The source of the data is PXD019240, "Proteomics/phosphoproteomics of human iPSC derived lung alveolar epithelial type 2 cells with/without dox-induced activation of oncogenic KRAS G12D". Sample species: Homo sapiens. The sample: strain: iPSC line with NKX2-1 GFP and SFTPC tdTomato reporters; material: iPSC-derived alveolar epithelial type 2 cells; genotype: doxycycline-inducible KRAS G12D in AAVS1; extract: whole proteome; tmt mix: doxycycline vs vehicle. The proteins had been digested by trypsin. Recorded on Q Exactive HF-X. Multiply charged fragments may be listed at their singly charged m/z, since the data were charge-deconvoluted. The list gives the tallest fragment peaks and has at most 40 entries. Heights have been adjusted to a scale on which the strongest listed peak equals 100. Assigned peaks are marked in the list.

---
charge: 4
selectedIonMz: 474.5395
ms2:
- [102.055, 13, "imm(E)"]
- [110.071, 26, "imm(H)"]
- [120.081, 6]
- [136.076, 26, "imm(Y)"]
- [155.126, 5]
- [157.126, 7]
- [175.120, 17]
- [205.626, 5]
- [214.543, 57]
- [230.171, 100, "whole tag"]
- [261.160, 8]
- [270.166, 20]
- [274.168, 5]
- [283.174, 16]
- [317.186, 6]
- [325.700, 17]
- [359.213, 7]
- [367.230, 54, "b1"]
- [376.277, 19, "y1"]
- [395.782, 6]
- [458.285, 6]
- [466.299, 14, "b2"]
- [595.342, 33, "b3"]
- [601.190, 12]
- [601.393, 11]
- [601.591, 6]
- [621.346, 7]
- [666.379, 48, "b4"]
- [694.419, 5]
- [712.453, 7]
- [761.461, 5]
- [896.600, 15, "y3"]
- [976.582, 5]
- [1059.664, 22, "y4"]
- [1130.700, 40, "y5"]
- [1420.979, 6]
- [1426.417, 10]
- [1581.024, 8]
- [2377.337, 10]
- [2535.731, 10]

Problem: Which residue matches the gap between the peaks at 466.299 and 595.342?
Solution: The difference is 129.043, which corresponds to glutamate (E), residue mass 129.043.

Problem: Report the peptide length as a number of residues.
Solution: Length: 10 residues.

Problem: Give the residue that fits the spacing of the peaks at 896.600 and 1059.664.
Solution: It works out to 163.064, which fits tyrosine (Y) (residue mass 163.063).

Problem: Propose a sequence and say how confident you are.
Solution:
1) [+229.1629]-HVEAVAYYK[+229.1629]K[+229.1629] [confident, 99%]

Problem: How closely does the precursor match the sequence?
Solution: That is an error of +0.2 ppm, since the calculated m/z is 474.5394.

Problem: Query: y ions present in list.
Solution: y1, y3, y4 and y5.

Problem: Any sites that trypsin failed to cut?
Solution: 1, namely after K9.

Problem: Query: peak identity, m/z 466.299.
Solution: m/z 466.299 corresponds to b2, i.e. the first 2 residues (HV), charge 1+.